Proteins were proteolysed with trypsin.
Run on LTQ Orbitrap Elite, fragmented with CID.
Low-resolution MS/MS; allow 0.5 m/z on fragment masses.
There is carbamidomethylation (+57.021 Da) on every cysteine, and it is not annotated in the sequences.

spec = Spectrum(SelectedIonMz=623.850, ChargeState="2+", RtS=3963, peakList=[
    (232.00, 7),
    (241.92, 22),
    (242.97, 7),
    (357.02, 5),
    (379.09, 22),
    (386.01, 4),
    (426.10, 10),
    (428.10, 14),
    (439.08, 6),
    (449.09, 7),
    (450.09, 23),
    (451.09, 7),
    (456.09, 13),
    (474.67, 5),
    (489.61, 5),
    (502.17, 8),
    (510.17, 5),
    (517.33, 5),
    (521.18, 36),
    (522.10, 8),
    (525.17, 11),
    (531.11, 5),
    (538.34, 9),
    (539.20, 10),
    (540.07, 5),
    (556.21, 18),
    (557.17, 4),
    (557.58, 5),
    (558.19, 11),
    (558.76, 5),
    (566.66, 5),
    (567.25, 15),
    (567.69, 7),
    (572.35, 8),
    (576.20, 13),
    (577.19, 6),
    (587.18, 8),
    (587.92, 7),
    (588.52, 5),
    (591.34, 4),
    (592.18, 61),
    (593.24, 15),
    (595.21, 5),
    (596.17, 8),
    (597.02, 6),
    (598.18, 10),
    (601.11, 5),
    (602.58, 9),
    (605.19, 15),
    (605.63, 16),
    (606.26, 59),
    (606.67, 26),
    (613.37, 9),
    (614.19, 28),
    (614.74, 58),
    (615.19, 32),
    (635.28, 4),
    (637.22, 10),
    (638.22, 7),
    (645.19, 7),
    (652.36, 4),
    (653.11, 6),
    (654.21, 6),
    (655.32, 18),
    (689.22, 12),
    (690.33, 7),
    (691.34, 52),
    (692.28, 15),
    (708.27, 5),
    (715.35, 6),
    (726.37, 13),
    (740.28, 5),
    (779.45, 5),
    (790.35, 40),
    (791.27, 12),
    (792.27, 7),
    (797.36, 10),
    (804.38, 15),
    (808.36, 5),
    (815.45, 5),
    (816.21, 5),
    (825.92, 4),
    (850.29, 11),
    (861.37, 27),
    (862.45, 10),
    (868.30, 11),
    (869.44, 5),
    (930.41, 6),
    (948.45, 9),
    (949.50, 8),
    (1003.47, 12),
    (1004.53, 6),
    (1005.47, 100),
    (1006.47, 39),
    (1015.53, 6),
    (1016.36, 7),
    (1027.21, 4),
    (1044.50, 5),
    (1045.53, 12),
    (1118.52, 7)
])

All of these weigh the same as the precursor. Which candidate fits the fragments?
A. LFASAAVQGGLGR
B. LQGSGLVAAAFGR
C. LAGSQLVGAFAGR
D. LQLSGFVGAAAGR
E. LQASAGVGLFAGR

B (LQGSGLVAAAFGR).

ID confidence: 99%
Annotated peaks: y(2) = 232.00, b(2) = 241.92, y(3) = 379.09, b(4) = 386.01, b(5)-NH3 = 426.10, y(4) = 450.09, y(4) isotope = 451.09, y(10)++ = 474.67, y(5) = 521.18, y(5) isotope = 522.10, b(6)-NH3 = 539.20, b(6) = 556.21, b(6) isotope = 557.17, y(12)++ = 567.25, y(6) = 592.18, y(6) isotope = 593.24, precursor-H2O++ = 614.74, b(7)-H2O = 637.22, b(7) = 655.32, y(7) = 691.34, y(7) isotope = 692.28, b(8)-H2O = 708.27, b(8) = 726.37, b(9)-H2O = 779.45, b(9) = 797.36, y(8) = 804.38, b(10)-H2O = 850.29, y(9) = 861.37, y(9) isotope = 862.45, b(10) = 868.30, b(10) isotope = 869.44, y(10)-H2O = 930.41, y(10) = 948.45, y(11) = 1005.47, y(11) isotope = 1006.47, b(11) = 1015.53, a(12) = 1044.50